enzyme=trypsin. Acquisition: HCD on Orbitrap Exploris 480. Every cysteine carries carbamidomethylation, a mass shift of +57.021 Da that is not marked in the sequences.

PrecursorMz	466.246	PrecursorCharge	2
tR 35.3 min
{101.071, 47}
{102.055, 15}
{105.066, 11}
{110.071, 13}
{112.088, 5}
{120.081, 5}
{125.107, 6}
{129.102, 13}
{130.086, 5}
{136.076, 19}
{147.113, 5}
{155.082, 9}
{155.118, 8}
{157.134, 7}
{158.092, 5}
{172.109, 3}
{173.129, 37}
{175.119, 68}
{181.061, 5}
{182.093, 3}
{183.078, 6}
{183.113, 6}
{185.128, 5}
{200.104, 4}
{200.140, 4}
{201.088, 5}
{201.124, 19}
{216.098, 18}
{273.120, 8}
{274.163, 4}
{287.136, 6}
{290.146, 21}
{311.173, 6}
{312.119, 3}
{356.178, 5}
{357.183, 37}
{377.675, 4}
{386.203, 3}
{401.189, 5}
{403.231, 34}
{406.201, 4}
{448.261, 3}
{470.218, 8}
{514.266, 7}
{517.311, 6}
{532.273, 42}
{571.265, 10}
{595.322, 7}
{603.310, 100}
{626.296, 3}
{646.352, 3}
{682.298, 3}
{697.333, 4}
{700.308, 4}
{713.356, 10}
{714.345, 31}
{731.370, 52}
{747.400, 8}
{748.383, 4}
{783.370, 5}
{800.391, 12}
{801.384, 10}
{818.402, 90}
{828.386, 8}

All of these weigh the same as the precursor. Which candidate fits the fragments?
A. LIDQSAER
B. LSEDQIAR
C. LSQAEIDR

Selected: C, LSQAEIDR. Matched fragment ions of the b and y series: 2 for A, 4 for B and 8 for C.

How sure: almost certain
Peak annotations: 101.071 imm Q, 102.055 imm E, 112.088 imm R-NH3, 158.092 y1-NH3, 172.109 QA-CO internal, 173.129 a2, 175.119 y1, 183.078 AE-H2O internal, 183.113 b2-H2O, 200.104 QA internal, 201.088 AE internal, 201.124 b2, 216.098 SQ internal, 273.120 y2-NH3, 287.136 SQA internal, 290.146 y2, 311.173 b3-H2O, 357.183 y6-H2O++, 386.203 y3-NH3, 401.189 y7-NH3++, 403.231 y3, 514.266 y4-H2O, 532.273 y4, 603.310 y5, 713.356 y6-H2O, 714.345 y6-NH3, 731.370 y6, 800.391 y7-H2O, 818.402 y7